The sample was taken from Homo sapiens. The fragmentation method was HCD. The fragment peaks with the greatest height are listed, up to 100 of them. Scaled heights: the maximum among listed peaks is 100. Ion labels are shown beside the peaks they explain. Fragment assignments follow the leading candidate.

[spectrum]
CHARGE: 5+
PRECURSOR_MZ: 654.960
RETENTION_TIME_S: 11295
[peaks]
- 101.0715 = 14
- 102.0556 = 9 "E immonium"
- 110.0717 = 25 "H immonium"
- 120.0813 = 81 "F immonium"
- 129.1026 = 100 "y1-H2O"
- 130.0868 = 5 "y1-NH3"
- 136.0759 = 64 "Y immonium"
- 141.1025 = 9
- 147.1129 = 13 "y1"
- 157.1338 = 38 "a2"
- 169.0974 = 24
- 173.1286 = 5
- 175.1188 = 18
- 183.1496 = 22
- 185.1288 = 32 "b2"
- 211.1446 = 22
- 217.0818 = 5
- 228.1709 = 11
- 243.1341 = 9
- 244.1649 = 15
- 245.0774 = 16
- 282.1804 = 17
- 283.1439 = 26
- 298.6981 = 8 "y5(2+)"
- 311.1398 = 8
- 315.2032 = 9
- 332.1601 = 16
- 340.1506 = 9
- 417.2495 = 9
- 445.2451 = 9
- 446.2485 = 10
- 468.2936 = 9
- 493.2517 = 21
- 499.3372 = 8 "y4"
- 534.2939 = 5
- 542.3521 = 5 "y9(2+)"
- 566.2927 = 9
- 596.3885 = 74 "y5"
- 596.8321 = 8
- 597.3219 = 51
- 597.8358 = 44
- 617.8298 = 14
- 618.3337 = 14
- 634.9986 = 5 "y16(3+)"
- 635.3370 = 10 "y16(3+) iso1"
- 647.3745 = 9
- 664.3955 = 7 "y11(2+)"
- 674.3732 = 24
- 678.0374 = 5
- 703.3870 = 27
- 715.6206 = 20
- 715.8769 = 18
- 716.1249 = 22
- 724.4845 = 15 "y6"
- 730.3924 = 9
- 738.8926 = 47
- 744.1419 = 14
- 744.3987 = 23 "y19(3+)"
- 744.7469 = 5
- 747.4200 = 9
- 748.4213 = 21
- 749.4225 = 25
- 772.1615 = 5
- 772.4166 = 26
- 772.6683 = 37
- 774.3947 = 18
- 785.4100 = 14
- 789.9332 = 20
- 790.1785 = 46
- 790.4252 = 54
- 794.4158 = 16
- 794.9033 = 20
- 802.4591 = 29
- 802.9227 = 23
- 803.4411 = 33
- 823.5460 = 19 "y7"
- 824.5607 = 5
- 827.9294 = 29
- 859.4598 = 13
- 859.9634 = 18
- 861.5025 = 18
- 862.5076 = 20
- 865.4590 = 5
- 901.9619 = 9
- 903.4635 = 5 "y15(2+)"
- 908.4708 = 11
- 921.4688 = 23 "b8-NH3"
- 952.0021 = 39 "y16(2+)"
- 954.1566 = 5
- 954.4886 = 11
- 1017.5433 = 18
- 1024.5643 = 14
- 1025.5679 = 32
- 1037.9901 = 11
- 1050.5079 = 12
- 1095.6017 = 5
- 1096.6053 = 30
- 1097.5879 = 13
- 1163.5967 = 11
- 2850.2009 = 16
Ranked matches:
1) IAILHENFTTVKPEDAYEDFIVKPPVRK picked at isotope +1, 0.90
Mods: none; Formula: C152H237N37O43; Monoisotopic mass: 3268.7496 Da; Share of listed intensity explained: 31%; Backbone bonds with an ion: 11 of 27; Protein: Cytoplasmic dynein 1 light intermediate chain 2 (DYNC1LI2, O43237); Organism: Homo sapiens